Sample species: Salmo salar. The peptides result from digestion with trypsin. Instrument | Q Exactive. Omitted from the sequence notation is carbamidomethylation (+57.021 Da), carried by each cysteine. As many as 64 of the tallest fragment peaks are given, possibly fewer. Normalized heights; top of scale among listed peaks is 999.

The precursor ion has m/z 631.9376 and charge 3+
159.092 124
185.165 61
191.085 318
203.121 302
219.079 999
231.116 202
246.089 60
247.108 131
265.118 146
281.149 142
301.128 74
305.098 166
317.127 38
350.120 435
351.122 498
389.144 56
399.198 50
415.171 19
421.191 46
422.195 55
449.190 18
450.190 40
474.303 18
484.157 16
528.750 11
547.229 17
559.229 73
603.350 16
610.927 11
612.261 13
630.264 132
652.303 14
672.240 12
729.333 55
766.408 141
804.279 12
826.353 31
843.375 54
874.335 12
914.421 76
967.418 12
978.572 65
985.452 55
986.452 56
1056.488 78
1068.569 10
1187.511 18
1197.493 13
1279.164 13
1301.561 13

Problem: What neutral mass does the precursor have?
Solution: Using (m/z − 1.00728) × 3, the mass is 1892.791 Da.

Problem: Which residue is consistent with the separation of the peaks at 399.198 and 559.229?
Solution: Taking the difference yields 160.031, in agreement with cysteine (C) with carbamidomethylation, residue mass 160.031.

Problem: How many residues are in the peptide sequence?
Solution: Residue count: 16.

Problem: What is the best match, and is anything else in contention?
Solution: EYNWNMAAANVACHDK 99%

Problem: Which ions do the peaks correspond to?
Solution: 159.092 -> imm(W), 265.118 -> a2, 317.127 -> internal-NMA, 389.144 -> b3-H2O, 399.198 -> y3, 415.171 -> internal-NWN, 422.195 -> y7++, 449.190 -> y8-NH3++, 484.157 -> internal-ACHD, 528.750 -> y10++, 559.229 -> y4, 612.261 -> y5-H2O, 630.264 -> y5, 729.333 -> y6, 826.353 -> y7-NH3, 843.375 -> y7, 914.421 -> y8, 985.452 -> y9, 986.452 -> y9 isotope, 1056.488 -> y10, 1187.511 -> y11, 1301.561 -> y12

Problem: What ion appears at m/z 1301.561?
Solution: Ion y12 is the peak at m/z 1301.561: the last 12 residues (NMAAANVACHDK), charge 1+.

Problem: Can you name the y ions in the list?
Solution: y3, y4, y5, y6, y7, y8, y9, y10, y11 and y12.

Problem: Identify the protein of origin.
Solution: LOW QUALITY PROTEIN: complement factor I (cfi, A0ABM3EF61), residues 231 to 246.